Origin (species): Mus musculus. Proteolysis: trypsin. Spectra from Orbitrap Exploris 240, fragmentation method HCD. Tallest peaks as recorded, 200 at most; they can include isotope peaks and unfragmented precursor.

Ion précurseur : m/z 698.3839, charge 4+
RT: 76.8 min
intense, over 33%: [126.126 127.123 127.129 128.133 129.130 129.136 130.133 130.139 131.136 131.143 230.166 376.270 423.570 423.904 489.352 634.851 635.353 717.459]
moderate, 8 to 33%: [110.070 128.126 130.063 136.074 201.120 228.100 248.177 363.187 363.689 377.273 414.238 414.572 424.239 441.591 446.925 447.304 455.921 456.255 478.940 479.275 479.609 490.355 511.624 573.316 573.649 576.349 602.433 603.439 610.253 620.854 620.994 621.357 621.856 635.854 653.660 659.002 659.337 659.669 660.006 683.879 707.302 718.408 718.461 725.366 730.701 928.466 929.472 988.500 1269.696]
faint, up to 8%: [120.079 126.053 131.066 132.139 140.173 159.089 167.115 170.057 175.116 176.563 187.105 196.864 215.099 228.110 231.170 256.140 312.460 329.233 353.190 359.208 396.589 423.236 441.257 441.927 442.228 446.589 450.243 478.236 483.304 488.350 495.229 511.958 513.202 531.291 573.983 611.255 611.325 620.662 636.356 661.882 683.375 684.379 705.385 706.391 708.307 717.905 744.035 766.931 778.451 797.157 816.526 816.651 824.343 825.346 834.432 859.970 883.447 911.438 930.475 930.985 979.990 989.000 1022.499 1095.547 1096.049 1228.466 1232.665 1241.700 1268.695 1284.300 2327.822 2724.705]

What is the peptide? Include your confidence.
1. (+229.16)-ETAH(+57.02)WK(+229.16)PPPWNDVDILK(+229.16), 0.90

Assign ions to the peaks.
110.070	imm. H
126.126	reporter ion
127.123	reporter ion
127.129	reporter ion
128.126	reporter ion
128.133	reporter ion
129.130	reporter ion
129.136	reporter ion
130.133	reporter ion
130.139	reporter ion
131.136	reporter ion
131.143	reporter ion
132.139	reporter ion 13C
159.089	imm. W
230.166	intact tag
231.170	intact tag 13C
359.208	b1
363.187	b4(2+)
363.689	b4(2+) 13C
376.270	y1
377.273	y1 13C
423.570	b6(3+)
423.904	b6(3+) 13C
424.239	b6(3+) 13C2
455.921	b7(3+)
456.255	b7(3+) 13C
478.236	int PPPW
489.352	y2
490.355	y2 13C
495.229	int PPWN
513.202	int PWND
531.291	b3
602.433	y3
603.439	y3 13C
610.253	int PPWND
611.255	int PPWND 13C
620.662	b11(3+)
634.851	b6(2+)
635.353	b6(2+) 13C
635.854	b6(2+) 13C2
636.356	b6(2+) 13C3
659.002	b12(3+)
659.337	b12(3+) 13C
659.669	b12(3+) 13C2
660.006	b12(3+) 13C3
683.375	b7(2+)
683.879	b7(2+) 13C
684.379	b7(2+) 13C2
707.302	int PPPWND
708.307	int PPPWND 13C
717.459	y4
718.461	y4 13C
725.366	b4
816.526	y5
883.447	a5
911.438	b5
1268.695	b6
1269.696	b6 13C

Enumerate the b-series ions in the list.
b1, b3, b4, b5, b6, b7, b11 and b12.

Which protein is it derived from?
NADH dehydrogenase [ubiquinone] iron-sulfur protein 2, mitochondrial (Ndufs2, Q91WD5), residues 57 to 73.

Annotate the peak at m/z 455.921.
What appears at m/z 455.921 is b7(3+), namely the first 7 residues (ETAHWKP), charge 3+.

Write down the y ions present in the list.
y1, y2, y3, y4 and y5.